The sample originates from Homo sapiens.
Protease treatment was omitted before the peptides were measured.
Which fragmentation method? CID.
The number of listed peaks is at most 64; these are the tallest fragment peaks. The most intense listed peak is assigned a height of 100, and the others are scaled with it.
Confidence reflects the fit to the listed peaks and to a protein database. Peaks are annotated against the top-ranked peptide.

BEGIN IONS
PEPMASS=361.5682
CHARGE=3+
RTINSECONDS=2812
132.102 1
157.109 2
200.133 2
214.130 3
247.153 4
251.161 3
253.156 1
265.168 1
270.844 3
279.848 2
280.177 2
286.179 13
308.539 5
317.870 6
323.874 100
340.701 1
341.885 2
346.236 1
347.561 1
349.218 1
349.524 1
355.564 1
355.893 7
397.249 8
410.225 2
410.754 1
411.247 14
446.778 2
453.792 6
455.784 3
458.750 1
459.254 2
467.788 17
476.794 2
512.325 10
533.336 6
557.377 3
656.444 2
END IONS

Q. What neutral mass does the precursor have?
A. M = (m/z − 1.00728) × 3 = 1081.683 Da.

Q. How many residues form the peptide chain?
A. The peptide has 9 residues.

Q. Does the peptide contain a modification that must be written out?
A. No.

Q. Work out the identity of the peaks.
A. 467.788 b(8)-NH3++; 411.247 b(7)-NH3++; 355.893 p-NH3+++; 557.377 y(5); 214.130 b(3)++; 157.109 b(2)++; 410.225 b(3)-NH3; 656.444 y(6); 355.564 p-H2O+++; 410.754 b(7)-H2O++; 132.102 y(1)

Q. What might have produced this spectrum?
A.
* RRNVGRVLL (prob. 0.99)

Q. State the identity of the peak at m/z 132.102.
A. m/z 132.102 is identified as y(1), representing the last residue (L), charge 1+.

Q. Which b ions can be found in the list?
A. b2 and b3.

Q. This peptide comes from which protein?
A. F-box only protein 34 (FBXO34, Q9NWN3), residues 309 to 317.